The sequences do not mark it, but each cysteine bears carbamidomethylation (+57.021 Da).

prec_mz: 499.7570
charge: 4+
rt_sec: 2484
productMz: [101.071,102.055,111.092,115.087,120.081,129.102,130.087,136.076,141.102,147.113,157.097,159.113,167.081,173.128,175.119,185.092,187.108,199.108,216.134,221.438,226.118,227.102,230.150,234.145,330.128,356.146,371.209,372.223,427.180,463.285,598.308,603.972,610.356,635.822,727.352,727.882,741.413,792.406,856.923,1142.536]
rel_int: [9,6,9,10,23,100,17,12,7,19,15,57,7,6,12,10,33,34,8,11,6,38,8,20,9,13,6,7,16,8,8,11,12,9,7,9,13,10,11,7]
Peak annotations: 129.102 is y1-H2O; 159.113 is a2; 227.102 is internal-PE; 199.108 is internal-PE-CO; 187.108 is b2; 120.081 is imm F; 234.145 is y2; 147.113 is y1; 130.087 is y1-NH3; 427.180 is internal-PEEA; 157.097 is internal-SP-CO; 356.146 is internal-PEE; 610.356 is y5; 603.972 is y15+++; 856.923 is y14++; 792.406 is y13++; 185.092 is internal-SP; 330.128 is internal-EEA; 635.822 is y10++; 727.882 is y12++; 216.134 is y2-H2O; 230.150 is internal-TK; 463.285 is y4; 1142.536 is y9; 167.081 is internal-SP-H2O; 102.055 is imm E
Ranking:
#1 VSPEEAIKCEDKFTKSK | firm
Mods: only the fixed ones
Elemental formula: C86H142N22O30S
Calculated monoisotopic mass: 1994.9983 Da
Matched intensity: 81%
Backbone bonds with an ion: 10 of 16
Species: Homo sapiens
Neutral mass: 1994.999 Da

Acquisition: Sample species: Homo sapiens. The digesting enzyme was trypsin. Method used for fragmentation: HCD.